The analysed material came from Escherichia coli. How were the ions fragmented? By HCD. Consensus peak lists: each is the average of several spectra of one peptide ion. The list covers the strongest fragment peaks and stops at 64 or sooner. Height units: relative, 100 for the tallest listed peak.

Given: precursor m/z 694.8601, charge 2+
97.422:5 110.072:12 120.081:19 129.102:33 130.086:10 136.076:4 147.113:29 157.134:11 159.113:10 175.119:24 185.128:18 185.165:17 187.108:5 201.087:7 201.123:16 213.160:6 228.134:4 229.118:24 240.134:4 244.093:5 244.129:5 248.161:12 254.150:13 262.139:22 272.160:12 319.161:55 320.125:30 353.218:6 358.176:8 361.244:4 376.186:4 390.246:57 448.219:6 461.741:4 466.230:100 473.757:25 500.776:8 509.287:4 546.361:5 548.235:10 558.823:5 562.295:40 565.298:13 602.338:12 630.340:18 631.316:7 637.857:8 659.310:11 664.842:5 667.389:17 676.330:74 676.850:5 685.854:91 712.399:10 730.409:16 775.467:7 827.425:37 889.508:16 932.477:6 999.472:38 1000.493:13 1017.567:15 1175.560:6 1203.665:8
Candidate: EALELRDGDKSR
Estimated confidence: high, 90%
Mods: none | Elemental formula: C56H97N19O22 | Calculated mass: 1387.7056 Da | Share of listed intensity explained: 32% | Bonds covered: 7 of 11
Assignments: 685.85 (p-H2O++) | 390.25 (y3+) | 562.30 (y5+) | 999.47 (b9+) | 827.43 (b7+) | 473.76 (y8++) | 175.12 (y1+) | 630.34 (y11++) | 659.31 (y6-H2O+) | 712.40 (b6+) | 201.09 (b2+)